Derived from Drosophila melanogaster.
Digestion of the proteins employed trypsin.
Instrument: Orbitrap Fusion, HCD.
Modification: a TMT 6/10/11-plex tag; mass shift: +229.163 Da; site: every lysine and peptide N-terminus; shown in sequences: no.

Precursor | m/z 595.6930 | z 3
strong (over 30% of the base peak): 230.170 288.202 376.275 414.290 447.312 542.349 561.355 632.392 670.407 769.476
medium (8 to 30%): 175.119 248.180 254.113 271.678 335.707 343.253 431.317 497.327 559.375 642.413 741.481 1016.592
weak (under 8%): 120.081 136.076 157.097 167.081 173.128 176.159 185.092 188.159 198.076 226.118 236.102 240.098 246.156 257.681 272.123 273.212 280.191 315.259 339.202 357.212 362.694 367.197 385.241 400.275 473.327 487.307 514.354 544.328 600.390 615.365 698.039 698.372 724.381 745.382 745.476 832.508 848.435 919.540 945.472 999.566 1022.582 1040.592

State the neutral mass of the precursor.
Mass (neutral) 1784.057 Da, computed as (m/z − 1.00728) × 3.

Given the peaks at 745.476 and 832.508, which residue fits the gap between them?
The peaks are 87.032 apart, matching serine (S) with residue mass 87.032.

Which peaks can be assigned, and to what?
internal-PS-28: 157.097
internal-PS-18: 167.081
internal-PS: 185.092
tag ion: 230.170
internal-PSS-18: 254.113
internal-PSS: 272.123
a1: 315.259
b1: 343.253
y1: 376.275
b2: 414.290
y2: 447.312
a3: 514.354
b3: 542.349
y3-17: 544.328
y3: 561.355
y4-17: 615.365
y4: 632.392
a4: 642.413
b4: 670.407
a5: 741.481
y5: 745.476
b5: 769.476
y6: 832.508
y7: 919.540
y8-17: 999.566
y8: 1016.592
b8-18: 1022.582
b8: 1040.592

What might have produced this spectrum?
LAQQVPSSLANAK
Reliability: high

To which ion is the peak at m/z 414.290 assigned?
The peak at m/z 414.290 belongs to b2, i.e. the first 2 residues (LA), charge 1+.

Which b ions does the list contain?
b1, b2, b3, b4, b5 and b8.